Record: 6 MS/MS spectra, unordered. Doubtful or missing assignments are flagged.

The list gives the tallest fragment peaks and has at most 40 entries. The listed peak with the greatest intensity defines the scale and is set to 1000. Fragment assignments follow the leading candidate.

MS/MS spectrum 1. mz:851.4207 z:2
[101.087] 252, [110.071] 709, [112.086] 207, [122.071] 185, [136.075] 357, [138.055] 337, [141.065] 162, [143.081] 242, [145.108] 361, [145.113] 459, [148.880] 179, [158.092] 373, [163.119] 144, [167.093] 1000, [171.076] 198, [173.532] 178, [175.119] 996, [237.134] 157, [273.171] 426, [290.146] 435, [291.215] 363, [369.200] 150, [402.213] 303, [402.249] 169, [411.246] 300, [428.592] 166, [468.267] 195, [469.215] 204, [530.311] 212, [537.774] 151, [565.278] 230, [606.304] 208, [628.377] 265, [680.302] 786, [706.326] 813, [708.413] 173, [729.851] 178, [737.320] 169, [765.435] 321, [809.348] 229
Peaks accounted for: 175.119: y(1); 369.200: y(2); 468.267: y(3); 765.435: y(6); 273.171: b(1); 402.213: b(2); 565.278: b(3); 680.302: b(4); 809.348: b(5); 158.092: y(1)-NH3; 706.326: y(12)-H2O++; 110.071: Imm-H; 112.086: Imm-R-NH3; 136.075: Imm-Y; 145.108: tag ion
Top hit: [iTRAQ4plex]-QEYDEAGPSIVH[Carbamidomethyl]R
Conf.: fair, 75%

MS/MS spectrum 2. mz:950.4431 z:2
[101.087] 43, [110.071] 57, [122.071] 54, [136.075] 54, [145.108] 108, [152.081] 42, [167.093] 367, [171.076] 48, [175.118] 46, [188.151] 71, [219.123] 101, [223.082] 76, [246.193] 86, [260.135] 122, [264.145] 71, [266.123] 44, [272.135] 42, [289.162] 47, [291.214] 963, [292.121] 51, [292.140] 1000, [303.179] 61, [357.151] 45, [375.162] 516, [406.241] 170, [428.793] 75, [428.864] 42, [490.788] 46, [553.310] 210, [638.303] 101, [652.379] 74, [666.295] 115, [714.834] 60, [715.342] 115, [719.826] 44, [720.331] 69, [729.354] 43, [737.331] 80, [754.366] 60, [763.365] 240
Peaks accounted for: 291.214: y(1); 406.241: y(2); 553.310: y(3); 652.379: y(4); 714.834: y(10)++; 763.365: y(11)++; 260.135: b(1); 375.162: b(2); 666.295: b(4); 737.331: b(5); 357.151: b(2)-H2O; 638.303: a(4); 264.145: PH[Carbamidomethyl]-CO internal; 266.123: H[Carbamidomethyl]A internal; 292.140: PH[Carbamidomethyl] internal; 110.071: Imm-H; 136.075: Imm-Y; 145.108: tag ion
Top hit: [iTRAQ4plex]-DDPH[Carbamidomethyl]AC[Carbamidomethyl]YSTVFDK[iTRAQ4plex]
Conf.: fair, 75%

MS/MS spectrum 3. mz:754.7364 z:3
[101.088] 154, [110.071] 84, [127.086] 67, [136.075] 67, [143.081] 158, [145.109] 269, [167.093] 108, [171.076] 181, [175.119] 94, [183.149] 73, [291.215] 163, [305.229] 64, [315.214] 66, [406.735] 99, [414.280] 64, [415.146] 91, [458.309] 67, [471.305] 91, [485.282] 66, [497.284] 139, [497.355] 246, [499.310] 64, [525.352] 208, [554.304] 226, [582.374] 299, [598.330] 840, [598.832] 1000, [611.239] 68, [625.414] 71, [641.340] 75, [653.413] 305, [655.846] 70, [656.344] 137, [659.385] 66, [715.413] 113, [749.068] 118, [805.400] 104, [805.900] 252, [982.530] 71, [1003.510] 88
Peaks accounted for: 175.119: y(1); 458.309: y(4); 715.413: y(7); 406.735: y(8)++; 982.530: y(10); 598.330: y(12)++; 655.846: y(13)++; 805.400: y(16)++; 315.214: b(2); 525.352: b(4); 582.374: b(5); 653.413: b(6); 497.355: a(4); 625.414: a(6); 749.068: parent-NH3+++; 415.146: P[Oxidation]GED internal; 145.109: tag ion; 598.832: y(12)++ iso1
Top hit: [iTRAQ4plex]-LGPLGAP[Oxidation]GEDGRP[Oxidation]GPP[Oxidation]GSIGIR
Conf.: fair, 70%

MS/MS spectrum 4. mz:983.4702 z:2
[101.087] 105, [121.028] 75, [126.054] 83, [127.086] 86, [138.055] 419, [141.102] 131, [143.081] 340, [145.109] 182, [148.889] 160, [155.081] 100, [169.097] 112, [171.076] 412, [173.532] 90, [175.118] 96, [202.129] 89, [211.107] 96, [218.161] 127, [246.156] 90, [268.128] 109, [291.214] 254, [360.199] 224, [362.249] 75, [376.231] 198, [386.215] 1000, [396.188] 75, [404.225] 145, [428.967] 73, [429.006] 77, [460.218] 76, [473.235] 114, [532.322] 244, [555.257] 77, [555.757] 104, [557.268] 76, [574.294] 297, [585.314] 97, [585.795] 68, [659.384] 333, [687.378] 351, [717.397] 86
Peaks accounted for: 175.118: y(1); 460.218: y(4); 557.268: y(5); 555.257: y(11)++; 246.156: b(1); 404.225: b(3); 574.294: b(5); 687.378: b(6); 386.215: b(3)-H2O; 218.161: a(1); 376.231: a(3); 659.384: a(6); 268.128: P[Oxidation]GP internal; 145.109: tag ion; 555.757: y(11)++ iso1
Top hit: [iTRAQ4plex]-TGTP[Oxidation]GLP[Oxidation]GPP[Oxidation]GPMGPP[Oxidation]GDR
Conf.: speculative, 30%

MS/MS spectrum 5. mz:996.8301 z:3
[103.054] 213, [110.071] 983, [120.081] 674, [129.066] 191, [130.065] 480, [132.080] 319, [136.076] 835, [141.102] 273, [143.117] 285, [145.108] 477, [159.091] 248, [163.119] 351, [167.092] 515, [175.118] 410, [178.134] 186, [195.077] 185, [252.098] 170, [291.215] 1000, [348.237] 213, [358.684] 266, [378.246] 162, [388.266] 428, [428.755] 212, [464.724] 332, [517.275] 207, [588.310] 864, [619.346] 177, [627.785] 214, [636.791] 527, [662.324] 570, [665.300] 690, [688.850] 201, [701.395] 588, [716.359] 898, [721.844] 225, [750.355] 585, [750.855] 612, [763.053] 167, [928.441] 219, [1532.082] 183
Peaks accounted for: 175.118: y(1); 517.275: y(4); 588.310: y(5); 701.395: y(6); 716.359: b(4); 358.684: b(4)++; 928.441: b(6); 464.724: b(6)++; 636.791: b(9)++; 665.300: b(10)++; 721.844: b(11)++; 750.355: b(12)++; 627.785: b(9)-H2O++; 110.071: Imm-H; 136.076: Imm-Y; 159.091: Imm-W; 145.108: tag ion; 750.855: b(12)++ iso1
Top hit: [iTRAQ4plex]-NWRDPDQTDGLGLSYLSSHIANVER via the M+1 peak
Conf.: good, 90%
Share of listed intensity explained: 56%; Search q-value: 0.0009; Taxon: Homo sapiens

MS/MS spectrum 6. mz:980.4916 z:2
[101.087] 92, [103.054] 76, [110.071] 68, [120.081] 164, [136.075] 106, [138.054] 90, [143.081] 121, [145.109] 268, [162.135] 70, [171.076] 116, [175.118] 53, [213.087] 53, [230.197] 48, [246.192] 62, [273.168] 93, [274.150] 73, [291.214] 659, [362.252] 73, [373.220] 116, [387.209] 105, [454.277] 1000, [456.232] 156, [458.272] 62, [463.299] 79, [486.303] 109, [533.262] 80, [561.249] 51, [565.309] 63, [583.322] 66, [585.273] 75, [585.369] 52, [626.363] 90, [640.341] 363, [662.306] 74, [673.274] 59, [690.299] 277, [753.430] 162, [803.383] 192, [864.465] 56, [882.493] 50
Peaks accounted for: 291.214: y(1); 454.277: y(2); 583.322: y(3); 640.341: y(4); 753.430: y(5); 273.168: b(1); 387.209: b(2); 690.299: b(4); 803.383: b(5); 565.309: y(3)-H2O; 864.465: y(6)-NH3; 673.274: b(4)-NH3; 533.262: a(3); 662.306: a(4); 120.081: Imm-F; 136.075: Imm-Y; 145.109: tag ion
Top hit: [iTRAQ4plex]-QNC[Propionamide]ELFEQLGEYK[iTRAQ4plex]
Conf.: fair, 75%

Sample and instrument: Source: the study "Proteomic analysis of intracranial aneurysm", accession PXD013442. Organism of origin: Homo sapiens. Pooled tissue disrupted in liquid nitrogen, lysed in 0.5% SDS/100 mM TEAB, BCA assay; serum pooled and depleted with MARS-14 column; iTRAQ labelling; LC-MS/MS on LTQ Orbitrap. The enzyme used for digestion was trypsin. Instrument = LTQ Orbitrap; fragmentation = HCD.